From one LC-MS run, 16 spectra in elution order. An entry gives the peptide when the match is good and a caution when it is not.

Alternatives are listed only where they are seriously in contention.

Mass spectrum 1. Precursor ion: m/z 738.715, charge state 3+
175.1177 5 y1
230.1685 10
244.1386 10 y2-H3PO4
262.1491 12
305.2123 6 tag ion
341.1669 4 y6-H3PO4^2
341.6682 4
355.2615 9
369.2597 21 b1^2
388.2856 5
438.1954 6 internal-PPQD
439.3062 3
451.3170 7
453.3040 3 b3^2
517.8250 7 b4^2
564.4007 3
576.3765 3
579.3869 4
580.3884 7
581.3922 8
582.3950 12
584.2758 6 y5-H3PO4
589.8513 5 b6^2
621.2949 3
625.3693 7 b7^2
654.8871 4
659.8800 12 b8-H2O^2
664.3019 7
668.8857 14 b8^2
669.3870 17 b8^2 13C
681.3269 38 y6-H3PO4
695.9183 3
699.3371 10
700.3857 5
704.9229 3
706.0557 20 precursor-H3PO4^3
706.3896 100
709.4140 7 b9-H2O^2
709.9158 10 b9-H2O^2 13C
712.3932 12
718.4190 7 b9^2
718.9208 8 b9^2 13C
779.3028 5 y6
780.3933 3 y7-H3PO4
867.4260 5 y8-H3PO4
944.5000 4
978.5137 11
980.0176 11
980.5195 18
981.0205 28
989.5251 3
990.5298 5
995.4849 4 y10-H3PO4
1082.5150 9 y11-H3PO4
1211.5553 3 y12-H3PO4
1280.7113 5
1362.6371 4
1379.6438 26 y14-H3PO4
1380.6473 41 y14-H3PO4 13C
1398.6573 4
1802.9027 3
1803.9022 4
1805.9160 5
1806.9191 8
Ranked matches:
  [TMTpro]-K[TMTpro]PAESGASVPPQDS[Phospho]R [leaning, 75%]
  anything else [doubtful, 25%]

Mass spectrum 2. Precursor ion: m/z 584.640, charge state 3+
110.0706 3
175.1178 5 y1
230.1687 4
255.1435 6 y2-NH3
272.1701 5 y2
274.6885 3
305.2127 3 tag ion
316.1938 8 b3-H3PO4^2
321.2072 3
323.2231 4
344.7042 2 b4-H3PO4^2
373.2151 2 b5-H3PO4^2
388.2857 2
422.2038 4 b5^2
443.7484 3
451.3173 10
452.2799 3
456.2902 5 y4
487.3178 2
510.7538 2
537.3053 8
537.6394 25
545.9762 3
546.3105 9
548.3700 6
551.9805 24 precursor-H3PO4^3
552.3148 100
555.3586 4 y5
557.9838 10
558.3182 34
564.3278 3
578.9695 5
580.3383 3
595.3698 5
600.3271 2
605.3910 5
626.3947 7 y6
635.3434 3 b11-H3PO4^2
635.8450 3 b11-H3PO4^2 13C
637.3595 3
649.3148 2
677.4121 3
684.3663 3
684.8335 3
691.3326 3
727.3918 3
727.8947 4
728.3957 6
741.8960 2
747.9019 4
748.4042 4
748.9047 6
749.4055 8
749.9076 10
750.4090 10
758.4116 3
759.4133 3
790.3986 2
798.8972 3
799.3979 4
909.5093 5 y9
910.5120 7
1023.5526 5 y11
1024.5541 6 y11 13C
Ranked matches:
  [TMTpro]-RTS[Phospho]GGPGEAVALPR [leaning, 80%]
  [TMTpro]-RT[Phospho]SGGPGEAVALPR [doubtful, 20%]

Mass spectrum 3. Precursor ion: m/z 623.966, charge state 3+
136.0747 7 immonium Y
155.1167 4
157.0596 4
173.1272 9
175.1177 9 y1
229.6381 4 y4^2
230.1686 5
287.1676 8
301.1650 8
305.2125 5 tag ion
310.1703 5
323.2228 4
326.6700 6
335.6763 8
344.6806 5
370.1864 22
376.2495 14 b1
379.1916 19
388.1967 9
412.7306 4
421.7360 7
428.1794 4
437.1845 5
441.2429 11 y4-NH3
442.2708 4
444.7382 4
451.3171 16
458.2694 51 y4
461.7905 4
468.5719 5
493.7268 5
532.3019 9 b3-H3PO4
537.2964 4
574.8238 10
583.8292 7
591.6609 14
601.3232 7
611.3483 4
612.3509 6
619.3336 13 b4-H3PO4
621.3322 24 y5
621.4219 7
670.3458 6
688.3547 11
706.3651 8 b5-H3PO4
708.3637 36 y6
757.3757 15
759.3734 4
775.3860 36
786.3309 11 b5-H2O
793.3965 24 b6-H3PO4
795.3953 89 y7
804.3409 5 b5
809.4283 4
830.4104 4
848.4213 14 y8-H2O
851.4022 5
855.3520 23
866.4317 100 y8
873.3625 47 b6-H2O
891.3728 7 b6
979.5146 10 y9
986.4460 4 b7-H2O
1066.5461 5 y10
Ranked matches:
  [TMTpro]-ASS[Phospho]SSSIASSYPVSR [tentative, 60%]
  [TMTpro]-AS[Phospho]SSSSIASSYPVSR [doubtful, 35%]

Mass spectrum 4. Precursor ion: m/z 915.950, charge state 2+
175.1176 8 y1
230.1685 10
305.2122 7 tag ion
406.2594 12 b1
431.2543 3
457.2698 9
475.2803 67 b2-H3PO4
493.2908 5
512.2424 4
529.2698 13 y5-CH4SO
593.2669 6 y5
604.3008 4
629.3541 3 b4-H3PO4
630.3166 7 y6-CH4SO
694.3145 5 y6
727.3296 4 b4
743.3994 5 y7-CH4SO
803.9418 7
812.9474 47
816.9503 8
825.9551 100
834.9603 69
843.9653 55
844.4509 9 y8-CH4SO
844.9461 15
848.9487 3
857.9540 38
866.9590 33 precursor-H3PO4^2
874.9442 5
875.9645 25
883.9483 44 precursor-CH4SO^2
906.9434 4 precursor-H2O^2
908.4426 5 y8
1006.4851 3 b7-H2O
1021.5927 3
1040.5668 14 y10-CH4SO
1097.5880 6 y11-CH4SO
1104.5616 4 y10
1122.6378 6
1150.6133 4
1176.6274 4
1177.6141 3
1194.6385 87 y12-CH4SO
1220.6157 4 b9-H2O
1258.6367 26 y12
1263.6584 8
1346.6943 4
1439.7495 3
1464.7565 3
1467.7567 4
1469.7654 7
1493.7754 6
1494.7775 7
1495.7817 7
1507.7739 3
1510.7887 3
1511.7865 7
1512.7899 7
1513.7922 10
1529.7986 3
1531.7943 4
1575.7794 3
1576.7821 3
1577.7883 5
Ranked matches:
  [TMTpro]-TS[Phospho]PGPVTITPSSM[Oxidation]R [confident, 99%]
PTMs: a TMTpro tag on the N-terminus, phosphorylation on S2 and oxidation on M13; Monoisotopic mass: 1829.8919 Da

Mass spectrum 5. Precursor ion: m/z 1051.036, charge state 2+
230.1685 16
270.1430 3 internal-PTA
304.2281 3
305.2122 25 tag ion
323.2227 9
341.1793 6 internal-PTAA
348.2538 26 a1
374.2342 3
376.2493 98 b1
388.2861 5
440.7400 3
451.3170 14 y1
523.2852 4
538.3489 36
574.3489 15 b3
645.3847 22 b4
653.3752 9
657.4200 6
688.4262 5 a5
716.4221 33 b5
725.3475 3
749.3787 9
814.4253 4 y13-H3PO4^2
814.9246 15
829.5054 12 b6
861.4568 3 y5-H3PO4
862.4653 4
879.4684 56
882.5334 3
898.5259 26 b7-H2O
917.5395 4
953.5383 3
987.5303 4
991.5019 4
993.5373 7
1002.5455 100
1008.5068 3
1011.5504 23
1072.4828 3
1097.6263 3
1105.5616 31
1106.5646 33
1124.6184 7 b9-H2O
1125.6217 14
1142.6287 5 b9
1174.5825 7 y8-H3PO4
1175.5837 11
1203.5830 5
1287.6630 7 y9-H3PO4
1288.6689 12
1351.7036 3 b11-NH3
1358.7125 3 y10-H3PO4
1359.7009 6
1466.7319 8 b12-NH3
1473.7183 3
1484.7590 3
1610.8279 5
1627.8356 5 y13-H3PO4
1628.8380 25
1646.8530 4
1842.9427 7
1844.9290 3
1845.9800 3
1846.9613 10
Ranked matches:
  [TMTpro]-APTAALSPEPQ[Deamidated]DS[Phospho]K[TMTpro] [tentative, 55%]
  anything else [tentative, 45%]

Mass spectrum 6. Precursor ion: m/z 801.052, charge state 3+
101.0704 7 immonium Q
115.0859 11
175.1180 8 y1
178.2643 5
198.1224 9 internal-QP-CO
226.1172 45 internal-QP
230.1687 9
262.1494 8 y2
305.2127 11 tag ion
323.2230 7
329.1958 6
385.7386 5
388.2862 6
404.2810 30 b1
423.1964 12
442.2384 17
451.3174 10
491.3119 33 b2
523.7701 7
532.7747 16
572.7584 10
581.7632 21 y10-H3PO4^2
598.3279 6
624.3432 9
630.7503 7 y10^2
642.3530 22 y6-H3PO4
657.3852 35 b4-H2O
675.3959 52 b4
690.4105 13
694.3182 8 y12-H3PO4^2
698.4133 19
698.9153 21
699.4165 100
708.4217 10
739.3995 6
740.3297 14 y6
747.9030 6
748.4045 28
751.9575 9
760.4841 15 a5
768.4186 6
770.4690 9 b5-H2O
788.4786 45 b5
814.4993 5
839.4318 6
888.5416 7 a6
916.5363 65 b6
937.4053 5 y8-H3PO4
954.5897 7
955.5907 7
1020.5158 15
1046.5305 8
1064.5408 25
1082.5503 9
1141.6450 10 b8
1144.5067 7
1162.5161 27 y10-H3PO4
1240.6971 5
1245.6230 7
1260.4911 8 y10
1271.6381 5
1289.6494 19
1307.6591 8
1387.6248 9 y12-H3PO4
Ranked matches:
  [TMTpro]-VSPSIQPQPQS[Phospho]QPTS[Phospho]LSR [tentative, 50%]
  [TMTpro]-VSPSIQPQPQS[Phospho]QPT[Phospho]SLSR [tentative, 40%]

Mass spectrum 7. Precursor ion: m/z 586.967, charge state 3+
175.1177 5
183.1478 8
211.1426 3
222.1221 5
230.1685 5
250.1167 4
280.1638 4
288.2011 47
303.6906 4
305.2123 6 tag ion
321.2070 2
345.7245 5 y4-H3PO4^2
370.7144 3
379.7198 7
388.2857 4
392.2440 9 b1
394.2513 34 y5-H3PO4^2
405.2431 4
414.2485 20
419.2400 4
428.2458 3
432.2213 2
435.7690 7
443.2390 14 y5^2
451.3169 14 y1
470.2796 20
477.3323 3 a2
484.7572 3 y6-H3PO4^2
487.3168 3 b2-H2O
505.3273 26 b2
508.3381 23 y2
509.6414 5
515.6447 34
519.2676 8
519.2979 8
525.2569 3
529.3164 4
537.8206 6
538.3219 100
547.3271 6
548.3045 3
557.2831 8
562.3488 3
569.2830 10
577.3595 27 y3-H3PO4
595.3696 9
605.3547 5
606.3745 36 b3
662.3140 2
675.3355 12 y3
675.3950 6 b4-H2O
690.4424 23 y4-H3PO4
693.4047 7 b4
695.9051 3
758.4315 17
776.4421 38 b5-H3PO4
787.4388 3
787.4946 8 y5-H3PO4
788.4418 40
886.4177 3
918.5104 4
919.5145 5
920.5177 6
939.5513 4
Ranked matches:
  [TMTpro]-SITST[Phospho]PLS[Phospho]GK[TMTpro] [confident, 99%]
PTMs: a TMTpro tag on the N-terminus, phosphorylation on T5, phosphorylation on S8 and a TMTpro tag on K10; Monoisotopic mass: 1757.8863 Da

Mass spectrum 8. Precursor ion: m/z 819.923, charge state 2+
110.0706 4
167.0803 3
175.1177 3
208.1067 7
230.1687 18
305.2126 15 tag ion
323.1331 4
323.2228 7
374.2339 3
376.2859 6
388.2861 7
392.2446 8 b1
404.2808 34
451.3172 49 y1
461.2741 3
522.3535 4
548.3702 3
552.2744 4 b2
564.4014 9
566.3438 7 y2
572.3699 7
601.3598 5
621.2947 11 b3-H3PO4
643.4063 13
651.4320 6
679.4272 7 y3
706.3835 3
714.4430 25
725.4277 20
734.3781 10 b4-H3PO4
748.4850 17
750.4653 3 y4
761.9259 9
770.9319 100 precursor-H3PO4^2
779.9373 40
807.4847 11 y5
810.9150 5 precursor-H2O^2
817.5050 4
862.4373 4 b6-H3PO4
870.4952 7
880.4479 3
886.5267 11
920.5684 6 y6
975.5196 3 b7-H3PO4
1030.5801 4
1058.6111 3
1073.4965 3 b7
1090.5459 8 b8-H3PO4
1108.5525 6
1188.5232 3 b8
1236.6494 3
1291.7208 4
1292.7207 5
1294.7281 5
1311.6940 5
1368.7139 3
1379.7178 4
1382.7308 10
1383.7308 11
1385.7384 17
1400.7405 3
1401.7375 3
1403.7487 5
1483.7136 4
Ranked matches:
  [TMTpro]-SC[Carbamidomethyl]S[Phospho]LGALDK[TMTpro] [confident, 99%]
PTMs: a TMTpro tag on the N-terminus, carbamidomethylation on C2, phosphorylation on S3 and a TMTpro tag on K9; Monoisotopic mass: 1637.8345 Da

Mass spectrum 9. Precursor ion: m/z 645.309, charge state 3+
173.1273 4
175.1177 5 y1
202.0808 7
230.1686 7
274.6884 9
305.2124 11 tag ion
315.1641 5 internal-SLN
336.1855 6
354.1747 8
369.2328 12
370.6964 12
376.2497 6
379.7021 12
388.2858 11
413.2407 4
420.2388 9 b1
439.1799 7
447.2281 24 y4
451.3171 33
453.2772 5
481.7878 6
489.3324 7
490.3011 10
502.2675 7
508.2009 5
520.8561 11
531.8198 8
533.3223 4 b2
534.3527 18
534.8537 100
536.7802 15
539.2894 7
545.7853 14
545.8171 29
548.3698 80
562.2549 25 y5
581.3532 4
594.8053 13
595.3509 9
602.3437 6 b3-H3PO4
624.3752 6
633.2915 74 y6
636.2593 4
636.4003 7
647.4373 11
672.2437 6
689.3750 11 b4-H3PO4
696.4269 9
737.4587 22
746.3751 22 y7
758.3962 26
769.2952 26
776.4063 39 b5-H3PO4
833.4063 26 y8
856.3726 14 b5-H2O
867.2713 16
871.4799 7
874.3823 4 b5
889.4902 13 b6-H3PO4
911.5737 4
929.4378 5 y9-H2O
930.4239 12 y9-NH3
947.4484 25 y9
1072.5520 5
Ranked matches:
  [TMTpro]-DIS[Phospho]SSLNSLADSNAR [fairly confident, 85%]
  [TMTpro]-DISS[Phospho]SLNSLADSNAR [doubtful, 10%]
PTMs: a TMTpro tag on the N-terminus and phosphorylation on S3; Monoisotopic mass: 1932.9115 Da

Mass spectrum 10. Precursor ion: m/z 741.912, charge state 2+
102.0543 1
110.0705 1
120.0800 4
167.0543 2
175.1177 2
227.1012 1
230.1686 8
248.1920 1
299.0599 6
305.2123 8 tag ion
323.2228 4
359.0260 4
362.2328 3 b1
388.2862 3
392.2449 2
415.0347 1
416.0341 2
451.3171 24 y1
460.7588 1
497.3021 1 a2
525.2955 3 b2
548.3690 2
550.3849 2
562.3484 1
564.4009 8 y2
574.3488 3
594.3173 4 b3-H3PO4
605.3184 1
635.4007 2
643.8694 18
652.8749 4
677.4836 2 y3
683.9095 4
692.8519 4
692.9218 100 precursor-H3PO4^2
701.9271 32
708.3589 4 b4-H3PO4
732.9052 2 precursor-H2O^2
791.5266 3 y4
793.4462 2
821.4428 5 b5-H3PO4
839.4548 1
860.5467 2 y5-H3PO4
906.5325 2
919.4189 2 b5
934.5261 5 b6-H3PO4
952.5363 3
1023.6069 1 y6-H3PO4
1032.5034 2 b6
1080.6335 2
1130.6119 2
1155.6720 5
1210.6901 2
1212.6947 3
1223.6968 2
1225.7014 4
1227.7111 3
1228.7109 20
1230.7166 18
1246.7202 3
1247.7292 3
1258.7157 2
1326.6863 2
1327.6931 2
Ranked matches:
  [TMTpro]-GYS[Phospho]NLLK[TMTpro] [confident, 99%]
PTMs: a TMTpro tag on the N-terminus, phosphorylation on S3 and a TMTpro tag on K7; Monoisotopic mass: 1481.8140 Da

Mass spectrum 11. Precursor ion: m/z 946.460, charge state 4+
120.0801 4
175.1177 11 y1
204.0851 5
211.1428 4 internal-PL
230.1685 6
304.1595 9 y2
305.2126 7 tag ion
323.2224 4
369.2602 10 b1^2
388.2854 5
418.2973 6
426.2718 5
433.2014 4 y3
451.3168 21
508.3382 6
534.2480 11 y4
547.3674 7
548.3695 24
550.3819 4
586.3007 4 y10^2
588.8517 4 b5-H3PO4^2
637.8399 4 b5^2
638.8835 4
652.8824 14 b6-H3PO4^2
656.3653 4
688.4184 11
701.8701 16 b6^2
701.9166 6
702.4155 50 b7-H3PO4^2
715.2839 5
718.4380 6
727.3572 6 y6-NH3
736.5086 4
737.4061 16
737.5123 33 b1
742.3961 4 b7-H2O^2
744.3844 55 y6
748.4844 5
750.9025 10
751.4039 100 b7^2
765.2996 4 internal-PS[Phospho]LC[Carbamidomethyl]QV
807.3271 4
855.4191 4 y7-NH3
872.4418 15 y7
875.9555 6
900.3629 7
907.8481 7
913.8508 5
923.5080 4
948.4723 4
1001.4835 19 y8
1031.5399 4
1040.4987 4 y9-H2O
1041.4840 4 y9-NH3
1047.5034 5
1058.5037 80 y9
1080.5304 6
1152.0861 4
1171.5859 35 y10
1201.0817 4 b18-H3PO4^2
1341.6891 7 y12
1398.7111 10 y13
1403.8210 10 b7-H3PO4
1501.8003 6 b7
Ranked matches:
  [TMTpro]-K[TMTpro]PS[Phospho]LC[Carbamidomethyl]QVPSTS[Phospho]STDGAGGLLGEQPLTEER [doubtful, 25%]
  [TMTpro]-K[TMTpro]PS[Phospho]LC[Carbamidomethyl]QVPSTSS[Phospho]TDGAGGLLGEQPLTEER [doubtful, 25%]
  [TMTpro]-K[TMTpro]PS[Phospho]LC[Carbamidomethyl]QVPS[Phospho]TSSTDGAGGLLGEQPLTEER [doubtful, 20%]
  [TMTpro]-K[TMTpro]PS[Phospho]LC[Carbamidomethyl]QVPST[Phospho]SSTDGAGGLLGEQPLTEER [doubtful, 15%]
  anything else [doubtful, 15%]

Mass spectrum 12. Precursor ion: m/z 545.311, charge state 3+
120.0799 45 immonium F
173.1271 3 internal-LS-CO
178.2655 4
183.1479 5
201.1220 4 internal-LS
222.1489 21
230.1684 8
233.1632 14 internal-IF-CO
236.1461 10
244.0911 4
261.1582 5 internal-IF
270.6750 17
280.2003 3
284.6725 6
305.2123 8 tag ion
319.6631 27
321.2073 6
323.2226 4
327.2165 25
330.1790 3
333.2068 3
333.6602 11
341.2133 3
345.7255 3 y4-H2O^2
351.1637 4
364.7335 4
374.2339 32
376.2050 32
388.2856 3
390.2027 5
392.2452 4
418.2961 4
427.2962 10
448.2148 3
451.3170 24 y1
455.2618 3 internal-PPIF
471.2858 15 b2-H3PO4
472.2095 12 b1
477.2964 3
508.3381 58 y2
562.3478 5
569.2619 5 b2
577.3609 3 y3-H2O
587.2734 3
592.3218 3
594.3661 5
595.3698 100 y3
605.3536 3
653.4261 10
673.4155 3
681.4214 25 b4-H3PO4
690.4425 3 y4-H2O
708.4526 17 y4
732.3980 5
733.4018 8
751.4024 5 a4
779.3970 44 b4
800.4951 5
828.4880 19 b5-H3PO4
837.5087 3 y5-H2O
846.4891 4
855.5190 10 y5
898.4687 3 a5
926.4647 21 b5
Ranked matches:
  [TMTpro]-S[Phospho]PPIFLSGK[TMTpro] [confident, 99%]
PTMs: a TMTpro tag on the N-terminus, phosphorylation on S1 and a TMTpro tag on K9; Monoisotopic mass: 1632.9137 Da

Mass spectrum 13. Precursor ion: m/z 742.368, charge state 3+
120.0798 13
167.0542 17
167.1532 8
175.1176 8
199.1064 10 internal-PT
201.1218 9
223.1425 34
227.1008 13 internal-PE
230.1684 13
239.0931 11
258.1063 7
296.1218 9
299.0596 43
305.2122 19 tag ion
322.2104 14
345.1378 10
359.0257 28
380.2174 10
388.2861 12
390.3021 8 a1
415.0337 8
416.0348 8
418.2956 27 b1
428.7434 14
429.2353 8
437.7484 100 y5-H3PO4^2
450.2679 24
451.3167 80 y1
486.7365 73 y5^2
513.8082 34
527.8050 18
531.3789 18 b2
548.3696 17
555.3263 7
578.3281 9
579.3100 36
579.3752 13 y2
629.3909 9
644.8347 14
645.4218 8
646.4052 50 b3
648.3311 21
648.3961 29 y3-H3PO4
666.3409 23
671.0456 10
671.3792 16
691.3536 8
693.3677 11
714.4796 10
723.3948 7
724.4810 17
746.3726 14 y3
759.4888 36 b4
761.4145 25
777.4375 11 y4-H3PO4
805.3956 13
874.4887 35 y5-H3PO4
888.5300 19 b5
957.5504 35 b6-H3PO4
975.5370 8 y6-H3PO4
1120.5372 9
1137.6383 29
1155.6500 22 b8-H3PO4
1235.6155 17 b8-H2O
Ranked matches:
  [TMTpro]-LIDLES[Phospho]PTPES[Phospho]QK[TMTpro] [confident, 99%]
PTMs: a TMTpro tag on the N-terminus, phosphorylation on S6, phosphorylation on S11 and a TMTpro tag on K13; Monoisotopic mass: 2224.0926 Da

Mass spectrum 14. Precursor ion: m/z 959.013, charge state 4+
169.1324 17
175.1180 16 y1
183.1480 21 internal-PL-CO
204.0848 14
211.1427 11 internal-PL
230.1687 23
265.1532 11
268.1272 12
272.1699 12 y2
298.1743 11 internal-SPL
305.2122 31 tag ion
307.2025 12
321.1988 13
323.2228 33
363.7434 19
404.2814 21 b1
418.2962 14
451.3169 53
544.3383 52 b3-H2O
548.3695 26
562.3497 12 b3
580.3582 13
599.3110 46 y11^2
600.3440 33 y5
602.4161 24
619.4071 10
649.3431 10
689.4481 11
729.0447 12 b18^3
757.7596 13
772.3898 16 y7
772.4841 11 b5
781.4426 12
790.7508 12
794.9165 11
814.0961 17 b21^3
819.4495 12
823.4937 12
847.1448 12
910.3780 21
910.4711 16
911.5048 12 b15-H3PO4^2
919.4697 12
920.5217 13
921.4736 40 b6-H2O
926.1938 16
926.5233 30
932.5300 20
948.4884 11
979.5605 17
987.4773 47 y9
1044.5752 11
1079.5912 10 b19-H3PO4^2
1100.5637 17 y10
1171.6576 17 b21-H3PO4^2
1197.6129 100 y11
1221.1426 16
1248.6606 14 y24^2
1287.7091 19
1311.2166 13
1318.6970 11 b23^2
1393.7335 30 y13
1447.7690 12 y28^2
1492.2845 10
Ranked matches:
  [TMTpro]-VASPLS[Phospho]PTSLTHTSRPPAALAPVPLSQGDLSQPR [leaning, 75%]
  [TMTpro]-VAS[Phospho]PLSPTSLTHTSRPPAALAPVPLSQGDLSQPR [doubtful, 10%]
  anything else [doubtful, 15%]

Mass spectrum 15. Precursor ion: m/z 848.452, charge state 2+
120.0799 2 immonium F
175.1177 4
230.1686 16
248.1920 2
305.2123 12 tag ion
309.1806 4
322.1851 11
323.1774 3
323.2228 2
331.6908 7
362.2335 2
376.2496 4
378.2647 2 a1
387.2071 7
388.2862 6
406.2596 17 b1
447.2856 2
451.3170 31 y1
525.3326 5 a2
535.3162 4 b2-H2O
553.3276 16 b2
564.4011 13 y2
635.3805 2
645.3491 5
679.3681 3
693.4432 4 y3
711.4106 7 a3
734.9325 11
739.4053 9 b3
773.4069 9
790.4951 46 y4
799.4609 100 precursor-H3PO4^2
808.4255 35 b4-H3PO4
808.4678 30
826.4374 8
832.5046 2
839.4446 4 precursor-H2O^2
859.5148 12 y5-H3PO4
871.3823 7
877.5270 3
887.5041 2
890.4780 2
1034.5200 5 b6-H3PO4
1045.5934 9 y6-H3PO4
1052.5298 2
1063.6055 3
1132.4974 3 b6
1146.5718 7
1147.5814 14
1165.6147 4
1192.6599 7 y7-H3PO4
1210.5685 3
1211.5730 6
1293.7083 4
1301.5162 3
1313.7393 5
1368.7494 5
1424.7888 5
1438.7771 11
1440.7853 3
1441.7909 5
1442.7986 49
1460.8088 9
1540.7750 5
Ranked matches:
  [TMTpro]-TFWS[Phospho]PELK[TMTpro] [confident, 99%]
PTMs: a TMTpro tag on the N-terminus, phosphorylation on S4 and a TMTpro tag on K8; Monoisotopic mass: 1694.8930 Da

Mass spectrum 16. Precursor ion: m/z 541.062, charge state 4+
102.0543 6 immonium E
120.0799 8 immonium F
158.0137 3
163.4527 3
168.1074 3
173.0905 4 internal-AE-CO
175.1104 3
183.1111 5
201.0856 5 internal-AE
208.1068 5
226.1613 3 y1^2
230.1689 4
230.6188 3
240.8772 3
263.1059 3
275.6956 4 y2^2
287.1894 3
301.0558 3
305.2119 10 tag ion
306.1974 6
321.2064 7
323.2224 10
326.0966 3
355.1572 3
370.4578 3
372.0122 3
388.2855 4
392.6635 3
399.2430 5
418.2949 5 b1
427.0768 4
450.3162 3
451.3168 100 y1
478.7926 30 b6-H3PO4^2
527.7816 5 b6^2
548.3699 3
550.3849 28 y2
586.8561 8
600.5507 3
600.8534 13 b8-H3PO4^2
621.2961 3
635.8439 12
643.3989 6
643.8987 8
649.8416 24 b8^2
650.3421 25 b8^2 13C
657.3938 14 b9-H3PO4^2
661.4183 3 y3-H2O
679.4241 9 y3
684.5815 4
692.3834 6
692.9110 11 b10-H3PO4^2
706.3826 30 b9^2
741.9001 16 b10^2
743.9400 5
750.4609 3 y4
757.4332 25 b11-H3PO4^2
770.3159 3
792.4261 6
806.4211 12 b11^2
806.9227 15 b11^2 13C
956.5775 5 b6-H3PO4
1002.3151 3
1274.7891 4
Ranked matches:
  [TMTpro]-LAERLS[Phospho]PFLAEVK[TMTpro] [fairly confident, 95%]
PTMs: a TMTpro tag on the N-terminus, phosphorylation on S6 and a TMTpro tag on K13; Monoisotopic mass: 2160.2205 Da

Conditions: Phosphoproteomics runs (pSer/pThr/pTyr) of TMT-labelled multiplexed samples, acquired in several TMT batches, each fractionated before LC-MS. Sample conditions: fraction: 6. Protein cleavage by trypsin. Which fragmentation method? HCD.